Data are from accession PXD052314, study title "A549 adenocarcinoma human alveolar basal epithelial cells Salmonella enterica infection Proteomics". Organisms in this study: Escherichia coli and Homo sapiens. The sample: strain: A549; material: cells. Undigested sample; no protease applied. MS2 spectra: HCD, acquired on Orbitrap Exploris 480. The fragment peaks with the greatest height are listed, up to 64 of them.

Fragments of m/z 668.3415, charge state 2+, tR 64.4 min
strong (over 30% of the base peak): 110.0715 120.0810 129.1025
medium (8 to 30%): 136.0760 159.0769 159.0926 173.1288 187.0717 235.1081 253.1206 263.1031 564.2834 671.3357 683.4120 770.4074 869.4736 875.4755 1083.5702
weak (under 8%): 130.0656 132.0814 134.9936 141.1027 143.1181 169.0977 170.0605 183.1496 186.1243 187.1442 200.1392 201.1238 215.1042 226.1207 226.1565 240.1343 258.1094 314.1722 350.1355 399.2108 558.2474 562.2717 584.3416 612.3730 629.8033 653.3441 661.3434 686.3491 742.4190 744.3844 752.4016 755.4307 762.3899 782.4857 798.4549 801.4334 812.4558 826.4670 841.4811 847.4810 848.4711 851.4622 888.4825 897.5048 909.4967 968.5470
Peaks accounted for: 120.0810 [imm. F] | 159.0769 [a2] | 187.0717 [b2] | 215.1042 [int VD] | 235.1081 [y2-H2O] | 253.1206 [y2] | 258.1094 [b3] | 263.1031 [int DF] | 314.1722 [int VVD] | 350.1355 [y3-H2O] | 558.2474 [b6] | 671.3357 [b7] | 752.4016 [b8-H2O] | 770.4074 [b8] | 841.4811 [a9] | 851.4622 [b9-H2O] | 869.4736 [b9] | 968.5470 [b10] | 1083.5702 [b11]
Matches:
* DAAGDKLVVVDFS, probability 0.99
Modified residues: none | Chemical formula: C59H94N14O21 | Calculated mass: 1334.6718 Da | Matched intensity: 47% | From protein: Thioredoxin (TXN, P10599) | Location: 16-28 | Organism: Homo sapiens | Precursor neutral mass: 1334.668 Da | Order not shown by the fragments: D1-A2, G4-K6, F12-S13